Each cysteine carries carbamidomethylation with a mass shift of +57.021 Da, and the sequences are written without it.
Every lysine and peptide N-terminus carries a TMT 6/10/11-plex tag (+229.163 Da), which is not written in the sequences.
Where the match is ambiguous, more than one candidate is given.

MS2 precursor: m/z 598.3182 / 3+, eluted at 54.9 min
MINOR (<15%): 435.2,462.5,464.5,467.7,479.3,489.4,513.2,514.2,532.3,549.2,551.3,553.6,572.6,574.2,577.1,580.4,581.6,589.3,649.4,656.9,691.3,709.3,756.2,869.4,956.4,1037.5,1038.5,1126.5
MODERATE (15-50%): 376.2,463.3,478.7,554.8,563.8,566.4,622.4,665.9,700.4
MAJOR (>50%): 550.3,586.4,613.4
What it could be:
#1 DTYM(ox)LSSTVSSK (99%)
Molecular formula: C71[13C]8H131N15[15N]2O27S | Precursor mass error: -0.1 ppm | Share of listed intensity explained: 72% | Cleavages seen: 7 of 11 | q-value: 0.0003 | Organism: Homo sapiens | Stretches of unproven order: D1-M4, S7-T8
Fragment matches: 613.4 is b9-H2O^2, 550.3 is y3, 700.4 is b11-H2O^2, 665.9 is b10^2, 376.2 is y1, 622.4 is b9^2, 563.8 is b8-H2O^2, 463.3 is y2, 478.7 is b6^2, 709.3 is b11^2, 656.9 is b10-H2O^2, 649.4 is y4, 551.3 is y3 isotope, 464.5 is y2 isotope, 513.2 is b7-H2O^2, 1126.5 is b8-H2O, 956.4 is b6, 869.4 is b5, 532.3 is y3-H2O, 756.2 is b4, 1037.5 is y8

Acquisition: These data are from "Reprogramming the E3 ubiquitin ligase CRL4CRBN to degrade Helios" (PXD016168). The sample was prepared from Homo sapiens. Experimental condition: run type: fraction series; strain: Jurkat; material: cells; health: T-cell acute lymphoblastic leukemia cell line; time: 4 hours; tmt channels: vehicle (DMSO) x3, ALV1 1 µM, ALV2 1 µM; fraction: 5. The enzyme used for digestion was trypsin. Fragmentation: CID; instrument: Orbitrap Fusion Lumos. Fragment masses are of low resolution, good to about 0.5 m/z.